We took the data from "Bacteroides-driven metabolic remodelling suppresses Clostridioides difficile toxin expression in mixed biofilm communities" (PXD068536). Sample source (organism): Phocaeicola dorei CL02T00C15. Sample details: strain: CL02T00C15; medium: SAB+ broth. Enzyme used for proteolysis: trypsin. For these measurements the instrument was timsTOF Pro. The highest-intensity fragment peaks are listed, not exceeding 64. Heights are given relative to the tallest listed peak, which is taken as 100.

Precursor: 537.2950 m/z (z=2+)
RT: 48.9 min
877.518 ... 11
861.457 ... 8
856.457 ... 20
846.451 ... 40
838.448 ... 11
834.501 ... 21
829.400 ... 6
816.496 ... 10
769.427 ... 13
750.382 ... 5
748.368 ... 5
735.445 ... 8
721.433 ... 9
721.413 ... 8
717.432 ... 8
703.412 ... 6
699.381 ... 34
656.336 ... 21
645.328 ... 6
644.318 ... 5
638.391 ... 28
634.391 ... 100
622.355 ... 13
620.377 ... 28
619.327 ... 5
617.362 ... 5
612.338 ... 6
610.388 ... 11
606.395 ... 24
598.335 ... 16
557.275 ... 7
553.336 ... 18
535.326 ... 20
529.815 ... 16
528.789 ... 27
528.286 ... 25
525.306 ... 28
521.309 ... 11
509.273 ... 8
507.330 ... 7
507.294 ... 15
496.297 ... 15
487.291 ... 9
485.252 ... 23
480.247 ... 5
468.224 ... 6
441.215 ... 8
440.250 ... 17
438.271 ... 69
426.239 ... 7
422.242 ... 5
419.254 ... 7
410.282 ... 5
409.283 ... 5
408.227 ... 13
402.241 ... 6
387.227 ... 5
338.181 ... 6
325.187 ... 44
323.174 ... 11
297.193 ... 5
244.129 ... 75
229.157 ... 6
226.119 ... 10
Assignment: QVFTLFYR
P(correct): 99%
Close rivals: n/a
Elemental formula: C53H76N12O12; Mass error: +4.5 ppm; Intensity explained: 17%; Bonds covered: 5 of 7; Observed mass: 1072.575 Da; Order not shown by the fragments: Q1-V2, Y7-R8
Ion assignments: {"338.181": "y2+", "485.252": "y3+", "598.335": "y4+", "699.381": "y5+", "846.451": "y6+", "468.224": "y3-NH3+", "528.286": "p-H2O++", "528.789": "p-H2O++ iso1"}